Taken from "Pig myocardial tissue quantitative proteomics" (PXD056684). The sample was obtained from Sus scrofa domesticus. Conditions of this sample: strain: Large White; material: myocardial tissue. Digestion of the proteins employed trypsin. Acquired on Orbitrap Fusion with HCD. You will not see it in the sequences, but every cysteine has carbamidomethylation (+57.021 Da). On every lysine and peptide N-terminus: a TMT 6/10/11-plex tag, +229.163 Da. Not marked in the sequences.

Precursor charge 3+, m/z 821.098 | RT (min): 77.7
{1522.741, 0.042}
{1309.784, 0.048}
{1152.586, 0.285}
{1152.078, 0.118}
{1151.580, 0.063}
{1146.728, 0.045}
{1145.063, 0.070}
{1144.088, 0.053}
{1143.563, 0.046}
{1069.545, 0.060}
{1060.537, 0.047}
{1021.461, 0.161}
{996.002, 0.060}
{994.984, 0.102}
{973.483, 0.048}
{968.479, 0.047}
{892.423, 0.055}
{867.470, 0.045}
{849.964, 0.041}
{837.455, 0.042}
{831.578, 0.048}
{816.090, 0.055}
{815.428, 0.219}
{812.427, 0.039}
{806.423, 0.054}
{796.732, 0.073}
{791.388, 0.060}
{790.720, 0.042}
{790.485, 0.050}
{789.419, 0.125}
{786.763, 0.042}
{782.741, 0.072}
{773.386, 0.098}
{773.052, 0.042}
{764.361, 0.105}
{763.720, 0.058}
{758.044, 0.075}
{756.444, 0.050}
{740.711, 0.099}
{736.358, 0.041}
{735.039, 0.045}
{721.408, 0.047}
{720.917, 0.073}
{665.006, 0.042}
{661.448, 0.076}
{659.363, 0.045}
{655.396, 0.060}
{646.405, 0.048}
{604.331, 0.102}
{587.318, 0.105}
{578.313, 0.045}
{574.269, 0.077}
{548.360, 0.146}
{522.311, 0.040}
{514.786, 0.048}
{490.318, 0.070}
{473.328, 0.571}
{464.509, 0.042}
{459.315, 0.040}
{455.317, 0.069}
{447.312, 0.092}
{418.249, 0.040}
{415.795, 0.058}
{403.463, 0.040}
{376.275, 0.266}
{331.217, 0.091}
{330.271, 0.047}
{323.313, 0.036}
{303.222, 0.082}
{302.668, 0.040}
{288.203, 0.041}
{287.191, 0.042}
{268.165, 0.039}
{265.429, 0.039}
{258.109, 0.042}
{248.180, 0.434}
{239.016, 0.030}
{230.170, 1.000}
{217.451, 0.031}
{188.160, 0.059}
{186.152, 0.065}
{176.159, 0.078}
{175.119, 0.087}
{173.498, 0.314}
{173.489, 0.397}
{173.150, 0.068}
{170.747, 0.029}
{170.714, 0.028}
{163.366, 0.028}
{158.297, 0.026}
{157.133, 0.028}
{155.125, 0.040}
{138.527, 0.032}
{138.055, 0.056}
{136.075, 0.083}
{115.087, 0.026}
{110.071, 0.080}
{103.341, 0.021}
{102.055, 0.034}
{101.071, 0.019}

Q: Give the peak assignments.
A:
- tag ion, 230.170
- y2, 473.328
- y1, 376.275
- p-NH3^3, 815.428
- b6, 1021.461
- b4, 764.361
- b3, 604.331
- b12^2, 994.984
- b1, 331.217
- imm Y, 136.075
- a1, 303.222
- y8^2, 720.917
- y2-H2O, 455.317
- y7^2, 655.396
- y3^2, 415.795
- b5, 892.423
- y7, 1309.784
- y6, 1146.728
- b2, 418.249
- imm E, 102.055
- imm Q, 101.071

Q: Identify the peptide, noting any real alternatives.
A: TSWCQEMYSQTKPK - 99%

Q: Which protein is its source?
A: MICOS complex subunit (APOO, A0A8D1MC70), residues 75 to 88.

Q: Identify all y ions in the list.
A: y1, y2, y3, y6, y7 and y8.

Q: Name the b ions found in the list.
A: b1, b2, b3, b4, b5, b6 and b12.